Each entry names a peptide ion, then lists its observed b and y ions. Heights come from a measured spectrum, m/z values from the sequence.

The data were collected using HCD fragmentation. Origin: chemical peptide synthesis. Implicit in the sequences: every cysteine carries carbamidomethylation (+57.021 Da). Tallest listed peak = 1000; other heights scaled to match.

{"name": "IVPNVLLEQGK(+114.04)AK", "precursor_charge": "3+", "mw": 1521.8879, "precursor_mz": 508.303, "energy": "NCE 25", "mz": [655.875, 213.160, 517.309, 774.410, 424.255, 645.368, 887.495, 1000.579, 705.409, 1099.647, 147.113, 218.150, 323.188, 460.288, 523.324, 636.408, 444.251, 550.327, 1213.690], "intensity": [1000, 200, 130, 120, 110, 110, 110, 80, 40, 40, 30, 30, 30, 30, 30, 30, 20, 10, 10], "assignment": ["y11^2", "b2", "y4", "y6", "b4", "y5", "y7", "y8", "y12^2", "y9", "y1", "y2", "y5^2", "y3", "b5", "b6", "y7^2", "y9^2", "y10"]}

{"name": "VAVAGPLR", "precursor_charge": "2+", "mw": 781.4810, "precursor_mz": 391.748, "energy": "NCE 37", "mz": [513.314, 171.113, 612.383, 442.277, 175.119, 683.420, 385.256, 270.181, 288.203], "intensity": [1000, 710, 540, 520, 400, 360, 100, 60, 30], "assignment": ["y5", "b2", "y6", "y4", "y1", "y7", "y3", "b3", "y2"]}

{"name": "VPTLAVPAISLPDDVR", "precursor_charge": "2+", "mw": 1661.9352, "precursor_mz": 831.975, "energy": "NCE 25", "mz": [1082.584, 581.366, 482.297, 1181.652, 1252.690, 274.187, 801.410, 411.260, 601.294, 782.441, 298.176, 541.796, 862.540, 1466.821, 197.128, 389.214, 591.330, 714.378, 914.494, 985.531, 1365.774, 749.456], "intensity": [1000, 460, 360, 110, 80, 70, 60, 40, 40, 40, 30, 30, 30, 30, 20, 20, 20, 20, 20, 20, 20, 10], "assignment": ["y10", "b6", "b5", "y11", "y12", "y2", "y7", "b4", "y5", "y15^2", "b3", "y10^2", "b9", "y14", "b2", "y3", "y11^2", "y6", "y8", "y9", "y13", "b8"]}

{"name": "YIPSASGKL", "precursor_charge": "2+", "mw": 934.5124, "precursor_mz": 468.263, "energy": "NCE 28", "mz": [659.372, 330.190, 277.155, 562.320, 475.287, 404.250, 132.102, 317.218, 260.197], "intensity": [1000, 880, 140, 110, 70, 40, 20, 20, 10], "assignment": ["y7", "y7^2", "b2", "y6", "y5", "y4", "y1", "y3", "y2"]}

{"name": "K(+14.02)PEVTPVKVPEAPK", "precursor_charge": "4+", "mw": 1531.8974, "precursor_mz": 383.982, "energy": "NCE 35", "mz": [541.298, 468.282, 244.166, 369.213, 240.171, 315.203, 768.461, 640.366, 147.113, 271.153, 867.530, 482.795, 322.199, 444.245, 569.329, 384.734, 285.168, 434.269, 765.451], "intensity": [1000, 980, 920, 860, 540, 390, 340, 290, 190, 110, 110, 100, 80, 70, 70, 60, 40, 20, 20], "assignment": ["y5", "b4", "y2", "b3", "b2", "y3", "y7", "y6", "y1", "y5^2", "y8", "y9^2", "y9^3", "y4", "b5", "y7^2", "b5^2", "y8^2", "b7"]}

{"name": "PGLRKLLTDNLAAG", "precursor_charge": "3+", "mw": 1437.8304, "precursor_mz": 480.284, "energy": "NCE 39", "mz": [147.076, 554.827, 497.806, 440.292, 611.369, 778.530, 665.446, 994.604, 424.267, 155.081, 1108.647, 389.769, 552.362, 879.577, 333.227, 268.166, 218.114], "intensity": [1000, 790, 340, 270, 190, 190, 180, 180, 160, 140, 130, 120, 110, 70, 50, 40, 30], "assignment": ["y2", "b10^2", "b9^2", "b8^2", "b11^2", "b7", "b6", "b9", "b4", "b2", "b10", "b7^2", "b5", "b8", "b6^2", "b3", "y3"]}

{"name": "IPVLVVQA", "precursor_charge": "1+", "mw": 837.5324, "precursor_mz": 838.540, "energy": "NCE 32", "mz": [310.213, 423.297, 522.365, 621.433, 211.144, 218.114, 317.182, 749.492], "intensity": [1000, 590, 540, 220, 180, 90, 60, 60], "assignment": ["b3", "b4", "b5", "b6", "b2", "y2", "y3", "b7"]}